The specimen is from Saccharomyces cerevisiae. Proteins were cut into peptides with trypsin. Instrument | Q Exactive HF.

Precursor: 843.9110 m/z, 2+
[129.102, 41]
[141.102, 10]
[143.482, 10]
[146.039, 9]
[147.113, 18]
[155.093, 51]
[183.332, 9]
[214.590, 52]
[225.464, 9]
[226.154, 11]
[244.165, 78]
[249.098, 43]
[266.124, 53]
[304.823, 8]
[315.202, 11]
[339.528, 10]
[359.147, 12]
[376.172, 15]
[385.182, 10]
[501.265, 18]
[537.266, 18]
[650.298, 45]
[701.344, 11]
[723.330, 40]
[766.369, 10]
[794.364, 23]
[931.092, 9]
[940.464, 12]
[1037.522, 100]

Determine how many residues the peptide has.
16 amino acid residues.

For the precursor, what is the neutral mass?
Take the m/z, subtract 1.00728, multiply what remains by 2, and you get 1685.807 Da.

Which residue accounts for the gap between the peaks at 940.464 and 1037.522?
The residue matching the gap of 97.058 is proline (P), residue mass 97.053.

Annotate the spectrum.
mz,ion
147.113,y1
244.165,y2
315.202,y3
501.265,y5
701.344,y7
940.464,y10
1037.522,y11
266.124,b2
650.298,b5
129.102,y1-H2O
226.154,y2-H2O
766.369,y15-H2O 2+
249.098,b2-NH3
376.172,b3-H2O
385.182,int QQQ
537.266,int PPAAAE

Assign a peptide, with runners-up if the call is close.
- HQQQQPPAAAEGEAPK [0.99]

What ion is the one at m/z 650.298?
The ion observed at m/z 650.298 is b5. It represents the first 5 residues (HQQQQ), charge 1+.

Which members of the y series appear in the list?
y1, y2, y3, y5, y7, y10 and y11.

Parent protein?
Protein BMH1 (BMH1, P29311), residues 252 to 267.

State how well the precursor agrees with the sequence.
Calculated m/z: 843.9133; error: -2.8 ppm.